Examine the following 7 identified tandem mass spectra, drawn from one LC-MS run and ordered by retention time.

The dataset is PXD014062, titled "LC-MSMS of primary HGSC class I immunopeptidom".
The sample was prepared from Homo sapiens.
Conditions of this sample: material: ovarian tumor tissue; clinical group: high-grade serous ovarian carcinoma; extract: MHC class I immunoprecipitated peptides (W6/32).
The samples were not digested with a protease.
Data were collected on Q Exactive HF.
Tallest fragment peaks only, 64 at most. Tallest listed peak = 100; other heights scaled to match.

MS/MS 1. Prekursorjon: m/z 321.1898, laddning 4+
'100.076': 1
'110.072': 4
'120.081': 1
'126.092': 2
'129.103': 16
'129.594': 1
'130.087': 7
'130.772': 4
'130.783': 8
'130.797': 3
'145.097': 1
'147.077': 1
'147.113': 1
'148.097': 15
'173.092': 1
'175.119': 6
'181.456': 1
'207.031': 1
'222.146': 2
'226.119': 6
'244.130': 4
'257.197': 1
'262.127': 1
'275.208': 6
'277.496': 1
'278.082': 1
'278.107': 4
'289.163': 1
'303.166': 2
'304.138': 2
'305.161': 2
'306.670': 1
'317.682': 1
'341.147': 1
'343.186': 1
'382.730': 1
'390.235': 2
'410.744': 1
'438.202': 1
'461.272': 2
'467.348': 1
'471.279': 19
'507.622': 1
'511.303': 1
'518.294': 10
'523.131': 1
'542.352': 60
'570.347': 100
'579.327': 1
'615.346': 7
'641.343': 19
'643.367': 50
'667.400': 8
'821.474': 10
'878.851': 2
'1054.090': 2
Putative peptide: RRSAVPPGADKK (high, 99%)
Molecular formula: C54H96N20O16
Explained peaks:
* 570.347 = b5
* 542.352 = a5
* 471.279 = b4
* 129.103 = y1-H2O
* 518.294 = y5
* 821.474 = b8
* 667.400 = b6
* 130.087 = y1-NH3
* 615.346 = y6
* 275.208 = y2
* 226.119 = int. PGA
* 244.130 = int. DK
* 390.235 = y3
* 461.272 = y4
* 341.147 = int. PGAD
* 382.730 = b7²⁺
* 257.197 = y2-H2O
* 147.113 = y1
* 129.594 = y2-NH3²⁺
* 438.202 = int. PPGAD

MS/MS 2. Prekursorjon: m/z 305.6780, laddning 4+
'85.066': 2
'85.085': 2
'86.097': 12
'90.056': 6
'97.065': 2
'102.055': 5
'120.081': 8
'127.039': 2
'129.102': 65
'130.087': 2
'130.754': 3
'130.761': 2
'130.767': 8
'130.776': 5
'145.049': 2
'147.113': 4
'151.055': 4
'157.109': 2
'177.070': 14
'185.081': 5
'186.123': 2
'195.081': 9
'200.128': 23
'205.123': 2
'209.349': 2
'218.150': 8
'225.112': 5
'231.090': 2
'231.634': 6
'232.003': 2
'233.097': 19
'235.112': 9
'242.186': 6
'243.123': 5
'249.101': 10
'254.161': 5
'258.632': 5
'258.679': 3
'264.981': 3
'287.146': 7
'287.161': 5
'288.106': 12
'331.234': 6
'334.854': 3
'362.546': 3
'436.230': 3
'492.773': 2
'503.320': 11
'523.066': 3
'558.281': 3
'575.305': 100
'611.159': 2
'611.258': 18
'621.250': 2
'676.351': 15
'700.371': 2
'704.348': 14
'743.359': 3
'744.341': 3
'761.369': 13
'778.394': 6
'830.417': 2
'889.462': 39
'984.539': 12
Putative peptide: RRFDEGKLKA (high, 99%)
Molecular formula: C53H90N18O15
Explained peaks:
* 575.305 = b4
* 889.462 = b7
* 676.351 = a5
* 704.348 = b5
* 761.369 = b6
* 984.539 = b8-H2O
* 86.097 = imm L/I
* 218.150 = y2
* 120.081 = imm F
* 90.056 = y1
* 242.186 = int. KL
* 331.234 = y3
* 102.055 = imm E
* 558.281 = b4-NH3
* 744.341 = b6-NH3
* 436.230 = b7-H2O²⁺
* 258.679 = y5²⁺
* 334.854 = b8³⁺
* 743.359 = b6-H2O
* 492.773 = b8-H2O²⁺
* 157.109 = b2²⁺
* 186.123 = int. GK

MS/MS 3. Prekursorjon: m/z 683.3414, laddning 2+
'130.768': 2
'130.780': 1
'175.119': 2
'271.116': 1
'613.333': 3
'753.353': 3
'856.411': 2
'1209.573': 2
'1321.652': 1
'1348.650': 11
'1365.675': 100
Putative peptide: RVIEDNEYTAR (fairly high, 90%)
Molecular formula: C57H92N18O21
Explained peaks:
* 1365.675 = p
* 753.353 = y6
* 613.333 = b5
* 856.411 = b7
* 1209.573 = y10
* 175.119 = y1

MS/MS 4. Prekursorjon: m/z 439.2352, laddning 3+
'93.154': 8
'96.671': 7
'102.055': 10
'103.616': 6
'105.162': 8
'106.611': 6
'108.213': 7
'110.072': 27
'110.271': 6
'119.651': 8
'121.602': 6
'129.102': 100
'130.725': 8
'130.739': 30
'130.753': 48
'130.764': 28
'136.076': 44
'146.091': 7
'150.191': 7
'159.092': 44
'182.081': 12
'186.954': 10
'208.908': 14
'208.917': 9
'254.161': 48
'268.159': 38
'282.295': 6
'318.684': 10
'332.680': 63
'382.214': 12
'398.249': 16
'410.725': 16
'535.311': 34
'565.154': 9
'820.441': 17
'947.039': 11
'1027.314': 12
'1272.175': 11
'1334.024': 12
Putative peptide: GRLAHEVGWKY (high, 99%)
Molecular formula: C61H90N18O15
Explained peaks:
* 332.680 = b6²⁺
* 136.076 = imm Y
* 159.092 = imm W
* 268.159 = b5²⁺
* 535.311 = b5
* 110.072 = imm H
* 820.441 = b8
* 410.725 = b8²⁺
* 398.249 = b4
* 382.214 = b7²⁺
* 182.081 = y1
* 102.055 = imm E

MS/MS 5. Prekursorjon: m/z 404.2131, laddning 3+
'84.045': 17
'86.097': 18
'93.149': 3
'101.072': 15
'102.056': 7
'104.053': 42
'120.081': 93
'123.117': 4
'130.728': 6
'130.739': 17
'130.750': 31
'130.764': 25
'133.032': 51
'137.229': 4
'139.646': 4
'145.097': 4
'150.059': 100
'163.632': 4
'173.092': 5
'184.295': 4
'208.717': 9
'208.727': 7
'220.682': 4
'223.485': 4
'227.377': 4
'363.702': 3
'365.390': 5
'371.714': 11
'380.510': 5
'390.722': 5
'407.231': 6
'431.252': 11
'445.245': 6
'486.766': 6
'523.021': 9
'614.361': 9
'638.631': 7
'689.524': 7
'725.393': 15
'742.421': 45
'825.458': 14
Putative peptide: KRISEQFTAM (fairly high, 90%)
Molecular formula: C52H87N15O16S
Explained peaks:
* 150.059 = y1
* 120.081 = imm F
* 742.421 = b6
* 104.053 = imm M
* 86.097 = imm L/I
* 84.045 = imm E-H2O
* 725.393 = b6-NH3
* 101.072 = imm Q
* 371.714 = b6²⁺
* 614.361 = b5
* 102.056 = imm E
* 486.766 = b8-H2O²⁺
* 445.245 = b7²⁺
* 173.092 = int. TA
* 145.097 = int. TA-CO

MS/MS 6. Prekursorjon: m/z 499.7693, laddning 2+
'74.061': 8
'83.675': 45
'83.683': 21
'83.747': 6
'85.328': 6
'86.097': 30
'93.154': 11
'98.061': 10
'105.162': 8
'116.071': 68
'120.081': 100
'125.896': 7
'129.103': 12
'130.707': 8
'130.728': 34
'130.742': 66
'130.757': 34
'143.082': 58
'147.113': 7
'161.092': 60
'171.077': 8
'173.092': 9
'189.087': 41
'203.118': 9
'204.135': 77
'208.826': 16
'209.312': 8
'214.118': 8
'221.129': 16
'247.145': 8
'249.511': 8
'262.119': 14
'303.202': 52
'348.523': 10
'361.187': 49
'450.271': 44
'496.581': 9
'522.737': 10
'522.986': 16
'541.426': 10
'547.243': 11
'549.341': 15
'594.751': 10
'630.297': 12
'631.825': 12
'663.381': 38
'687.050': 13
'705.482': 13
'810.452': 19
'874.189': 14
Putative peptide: STFNVFVGK (high, 99%)
Molecular formula: C47H71N11O13
Explained peaks:
* 120.081 = imm F
* 204.135 = y2
* 161.092 = a2
* 303.202 = y3
* 361.187 = int. FNV
* 450.271 = y4
* 189.087 = b2
* 663.381 = y6
* 810.452 = y7
* 549.341 = y5
* 129.103 = y1-H2O
* 171.077 = b2-H2O
* 74.061 = imm T
* 147.113 = y1

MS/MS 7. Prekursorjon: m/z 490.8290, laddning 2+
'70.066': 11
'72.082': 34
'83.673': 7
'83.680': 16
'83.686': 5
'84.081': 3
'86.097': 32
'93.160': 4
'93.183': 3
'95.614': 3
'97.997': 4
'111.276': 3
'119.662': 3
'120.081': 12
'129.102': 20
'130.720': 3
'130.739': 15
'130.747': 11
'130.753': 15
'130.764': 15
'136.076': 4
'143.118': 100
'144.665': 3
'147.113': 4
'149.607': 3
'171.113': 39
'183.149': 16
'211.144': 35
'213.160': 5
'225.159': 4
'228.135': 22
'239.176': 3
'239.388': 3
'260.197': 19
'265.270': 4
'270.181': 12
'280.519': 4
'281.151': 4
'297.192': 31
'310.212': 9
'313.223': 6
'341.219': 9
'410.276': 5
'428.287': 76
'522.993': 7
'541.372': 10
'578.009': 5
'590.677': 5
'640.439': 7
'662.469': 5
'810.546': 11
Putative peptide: AVGLVLPAKL (high, 99%)
Molecular formula: C47H85N11O11
Explained peaks:
* 143.118 = a2
* 428.287 = y4
* 171.113 = b2
* 211.144 = int. LP
* 72.082 = imm V
* 86.097 = imm L/I
* 297.192 = int. PAK
* 228.135 = b3
* 260.197 = y2
* 183.149 = int. LP-CO
* 270.181 = int. VGL
* 810.546 = y8
* 70.066 = imm P
* 541.372 = y5
* 310.212 = int. VLP
* 341.219 = b4
* 640.439 = y6
* 313.223 = y3-H2O
* 410.276 = y4-H2O
* 213.160 = int. LV
* 84.081 = imm K-NH3